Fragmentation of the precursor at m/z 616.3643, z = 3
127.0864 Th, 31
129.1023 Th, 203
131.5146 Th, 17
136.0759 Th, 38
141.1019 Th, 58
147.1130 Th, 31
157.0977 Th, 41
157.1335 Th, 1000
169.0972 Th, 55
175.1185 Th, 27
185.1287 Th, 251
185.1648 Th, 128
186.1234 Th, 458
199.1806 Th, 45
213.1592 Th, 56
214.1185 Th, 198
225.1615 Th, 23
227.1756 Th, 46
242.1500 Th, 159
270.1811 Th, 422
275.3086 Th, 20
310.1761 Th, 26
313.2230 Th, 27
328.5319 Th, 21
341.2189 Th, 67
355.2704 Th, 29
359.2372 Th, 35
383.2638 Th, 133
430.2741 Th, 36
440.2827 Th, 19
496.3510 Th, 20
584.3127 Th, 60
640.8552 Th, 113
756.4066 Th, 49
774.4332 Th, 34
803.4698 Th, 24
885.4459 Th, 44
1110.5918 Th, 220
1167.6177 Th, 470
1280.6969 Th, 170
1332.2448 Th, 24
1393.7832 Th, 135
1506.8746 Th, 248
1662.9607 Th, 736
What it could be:
  ALGVLLLGPKEYYALAR 99%
Molecular formula: C88H143N21O22 | Mass error: -0.3 ppm | Share of listed intensity explained: 82% | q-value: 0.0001
Matched peaks:
mz,ion
129.1023,internal GV-CO
136.0759,imm Y
157.0977,internal GV
157.1335,a2+
175.1185,y1+
185.1287,b2+
185.1648,internal VL-CO
199.1806,internal LL-CO
213.1592,internal VL
227.1756,internal LL
242.1500,b3+
270.1811,internal LGV
313.2230,a4+
341.2189,b4+
359.2372,y3+
383.2638,internal LGVL
430.2741,y4+
584.3127,y10++
640.8552,y11++
756.4066,y6+
803.4698,y14++
885.4459,y7+
1110.5918,y9+
1167.6177,y10+
1280.6969,y11+
1393.7832,y12+
1506.8746,y13+
1662.9607,y15+

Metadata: Taxon: Nitrososphaera viennensis EN76. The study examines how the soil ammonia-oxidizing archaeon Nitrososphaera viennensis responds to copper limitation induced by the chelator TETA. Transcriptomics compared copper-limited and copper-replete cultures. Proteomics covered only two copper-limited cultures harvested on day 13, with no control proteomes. Recorded for this sample: strain: EN76; material: cells; treatment: copper limitation (TETA chelator); time: 13 days; extract: TRIzol protein extract. Proteins were cut into peptides with trypsin. MS used: Q Exactive Plus. The software merged each recognised isotope cluster into one peak at charge 1.